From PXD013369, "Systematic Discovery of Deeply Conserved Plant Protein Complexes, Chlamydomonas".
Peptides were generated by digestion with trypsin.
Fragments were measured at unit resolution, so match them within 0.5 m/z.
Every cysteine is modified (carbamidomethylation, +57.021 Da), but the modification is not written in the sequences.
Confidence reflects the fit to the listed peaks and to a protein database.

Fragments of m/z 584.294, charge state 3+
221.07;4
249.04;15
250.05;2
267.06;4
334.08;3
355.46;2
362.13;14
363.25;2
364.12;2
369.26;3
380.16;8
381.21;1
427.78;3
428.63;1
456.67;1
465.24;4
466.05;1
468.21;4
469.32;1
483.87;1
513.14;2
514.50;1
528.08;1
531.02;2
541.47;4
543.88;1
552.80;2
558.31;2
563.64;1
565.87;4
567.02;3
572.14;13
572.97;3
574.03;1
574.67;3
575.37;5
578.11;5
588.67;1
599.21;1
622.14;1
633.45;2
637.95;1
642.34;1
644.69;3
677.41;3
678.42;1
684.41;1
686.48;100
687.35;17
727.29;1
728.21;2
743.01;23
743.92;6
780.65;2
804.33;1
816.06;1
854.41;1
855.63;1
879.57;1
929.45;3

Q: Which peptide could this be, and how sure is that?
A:
  EHIPVFVSDQMVGHR	99%

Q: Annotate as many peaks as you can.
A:
- y12^2, 686.48
- y13^2, 743.01
- b2-18, 249.04
- b3-18 or b6^2, 362.13
- b3, 380.16
- y4, 468.21
- y8^2, 465.24
- b2, 267.06
- y12-18^2, 677.41
- y3, 369.26
- y8, 929.45
- y6^2, 364.12
- y4 M+1, 469.32
- b3 M+1, 381.21

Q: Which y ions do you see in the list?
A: y3, y4, y6, y8, y12 and y13.